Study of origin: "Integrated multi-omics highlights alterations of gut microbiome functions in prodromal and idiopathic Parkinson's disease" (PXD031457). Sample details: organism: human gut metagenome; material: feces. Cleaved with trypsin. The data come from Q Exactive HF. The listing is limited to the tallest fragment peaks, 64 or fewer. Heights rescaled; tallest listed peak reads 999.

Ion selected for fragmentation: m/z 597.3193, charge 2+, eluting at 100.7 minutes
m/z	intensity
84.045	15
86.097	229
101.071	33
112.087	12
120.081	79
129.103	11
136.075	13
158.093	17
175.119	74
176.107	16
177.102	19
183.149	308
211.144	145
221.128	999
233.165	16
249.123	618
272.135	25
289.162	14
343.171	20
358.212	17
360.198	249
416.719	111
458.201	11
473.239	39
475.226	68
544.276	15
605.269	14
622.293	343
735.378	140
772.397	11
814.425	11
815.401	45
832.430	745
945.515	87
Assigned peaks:
175.119	y1
289.162	y2
360.198	y3
475.226	y4
622.293	y5
735.378	y6
832.430	y7
416.719	y7(2+)
945.515	y8
249.123	b2
158.093	y1-NH3
272.135	y2-NH3
343.171	y3-NH3
458.201	y4-NH3
605.269	y5-NH3
814.425	y7-H2O
815.401	y7-NH3
221.128	a2
183.149	internal-LP-CO
211.144	internal-LP
358.212	internal-FLP
473.239	internal-PIFD
544.276	internal-PIFDA
86.097	immonium L/I
112.087	immonium R-NH3
120.081	immonium F
Putative peptide: TFLPIFDANR [99%]
Share of listed intensity explained: 97%
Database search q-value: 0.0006
Measured neutral mass: 1192.624 Da